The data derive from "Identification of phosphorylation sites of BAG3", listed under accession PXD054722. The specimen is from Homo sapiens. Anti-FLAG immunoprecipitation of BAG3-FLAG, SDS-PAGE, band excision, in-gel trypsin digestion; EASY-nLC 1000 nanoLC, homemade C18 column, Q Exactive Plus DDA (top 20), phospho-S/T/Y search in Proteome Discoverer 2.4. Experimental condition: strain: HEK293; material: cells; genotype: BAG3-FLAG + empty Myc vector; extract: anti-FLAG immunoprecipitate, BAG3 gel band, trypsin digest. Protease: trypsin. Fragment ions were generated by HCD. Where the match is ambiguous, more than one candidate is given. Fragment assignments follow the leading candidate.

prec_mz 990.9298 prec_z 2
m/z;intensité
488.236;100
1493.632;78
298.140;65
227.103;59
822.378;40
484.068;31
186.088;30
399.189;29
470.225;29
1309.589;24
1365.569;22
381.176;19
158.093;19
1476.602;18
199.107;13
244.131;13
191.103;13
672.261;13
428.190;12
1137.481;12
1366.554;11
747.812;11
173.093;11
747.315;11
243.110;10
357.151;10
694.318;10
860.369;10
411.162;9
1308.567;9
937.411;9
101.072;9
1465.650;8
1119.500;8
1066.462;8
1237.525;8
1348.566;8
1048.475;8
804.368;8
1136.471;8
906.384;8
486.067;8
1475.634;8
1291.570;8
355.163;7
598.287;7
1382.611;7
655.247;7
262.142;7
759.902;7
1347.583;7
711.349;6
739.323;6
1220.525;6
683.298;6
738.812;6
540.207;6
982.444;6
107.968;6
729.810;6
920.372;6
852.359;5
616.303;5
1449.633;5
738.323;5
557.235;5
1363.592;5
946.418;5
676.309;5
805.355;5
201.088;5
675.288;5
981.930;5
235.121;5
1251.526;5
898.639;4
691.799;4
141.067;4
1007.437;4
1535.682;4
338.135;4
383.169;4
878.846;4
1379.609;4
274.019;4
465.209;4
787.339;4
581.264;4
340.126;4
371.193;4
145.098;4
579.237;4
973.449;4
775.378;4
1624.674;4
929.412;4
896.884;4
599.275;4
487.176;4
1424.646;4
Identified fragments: y2 (191.103); y3 (262.142); y5 (488.236); y6 (616.303); y12 (1309.589); y13 (1424.646); b2 (186.088); b3 (243.110); b4 (357.151); b5 (428.190); b6 (557.235); b7 (672.261); b9 (906.384); b10 (1007.437); b11 (1136.471); b12 (1237.525); b13 (1365.569); b13^2 (683.298); b14 (1493.632); b14^2 (747.315); b16^2 (860.369); b18^2 (946.418); y2-18 (173.093); y3-18 (244.131); y5-18 (470.225); y6-18 (598.287); y6-17 (599.275); y12-18 (1291.570); y14-18 (1535.682); b4-17 (340.126); b5-17 (411.162); b6-17 (540.207); b7-17 (655.247); b13-18 (1347.583); b13-17 (1348.566); b14-18 (1475.634); b14-17 (1476.602); b14-18^2 (738.323); b14-17^2 (738.812); b15-17^2 (787.339); b18-18^2 (937.411); a2 (158.093); prec-18^2 (981.930); PE-28 internal (199.107); AE internal (201.088); PE internal (227.103); PH internal (235.121); PEA internal (298.140); QPE internal (355.163); PEAT internal (399.189); PHTE internal (465.209); PHTETQ internal (694.318); Imm-Q (101.072); b14^2+i (747.812)
Suggested sequence: NAGNAEDPHTETQQPEATA, confident, 99%
Mods: none | Chemical formula: C79H121N25O35 | Precursor error: -0.3 ppm | Backbone bonds with an ion: 15 of 18 | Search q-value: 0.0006 | Organism: Homo sapiens | Cleavage: one end was not made by the enzyme | Order not fixed by the main ion series: N1-A2, P8-H9, P15-E16